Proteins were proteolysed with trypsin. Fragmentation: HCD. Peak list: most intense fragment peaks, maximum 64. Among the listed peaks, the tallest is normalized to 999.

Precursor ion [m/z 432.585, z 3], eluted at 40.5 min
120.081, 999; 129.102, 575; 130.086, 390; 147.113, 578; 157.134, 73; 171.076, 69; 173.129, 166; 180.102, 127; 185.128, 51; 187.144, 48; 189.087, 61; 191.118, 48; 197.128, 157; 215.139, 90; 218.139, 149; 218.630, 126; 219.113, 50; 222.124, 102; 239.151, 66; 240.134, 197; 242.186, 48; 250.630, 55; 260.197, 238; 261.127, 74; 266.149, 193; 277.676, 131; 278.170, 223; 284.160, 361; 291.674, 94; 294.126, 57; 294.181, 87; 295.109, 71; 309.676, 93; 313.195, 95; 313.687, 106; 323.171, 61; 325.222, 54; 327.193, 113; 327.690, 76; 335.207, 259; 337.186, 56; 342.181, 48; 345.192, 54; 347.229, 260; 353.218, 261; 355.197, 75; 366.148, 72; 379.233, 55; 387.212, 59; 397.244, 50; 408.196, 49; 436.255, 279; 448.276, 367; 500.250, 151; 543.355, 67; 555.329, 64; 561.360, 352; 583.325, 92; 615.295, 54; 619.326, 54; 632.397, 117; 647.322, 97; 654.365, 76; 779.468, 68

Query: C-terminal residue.
Lysine, symbol K.

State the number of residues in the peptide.
Number of residues: 11.

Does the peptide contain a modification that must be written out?
Yes, modified as follows: oxidation on M4.

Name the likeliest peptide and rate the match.
#1 QKIM(+15.99)FALTSIK	confident

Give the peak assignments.
147.113 is y1, 260.197 is y2, 347.229 is y3, 448.276 is y4, 561.360 is y5, 632.397 is y6, 779.468 is y7, 129.102 is y1-H2O, 130.086 is y1-NH3, 242.186 is y2-H2O, 543.355 is y5-H2O, 239.151 is b2-H2O, 240.134 is b2-NH3, 120.081 is b2-H2O 2+, 353.218 is b3-NH3, 500.250 is b4-NH3, 250.630 is b4-NH3 2+, 647.322 is b5-NH3, 157.134 is AL-CO internal, 171.076 is TS-H2O internal, 185.128 is AL internal, 187.144 is LT-CO internal, 189.087 is TS internal, 191.118 is FA-CO internal, 197.128 is LT-H2O internal, 215.139 is LT internal, 219.113 is FA internal, 261.127 is IM(+15.99) internal, 295.109 is M(+15.99)F internal, 366.148 is M(+15.99)FA internal, 408.196 is IM(+15.99)F internal

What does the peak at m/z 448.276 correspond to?
mz=448.276; ion=y4; description=the last 4 residues (TSIK), charge 1+

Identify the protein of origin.
Small ribosomal subunit protein uS13z/uS13y/uS13x (RPS18A, P34788), residues 24 to 34; it is shared, with other genes numbering 2.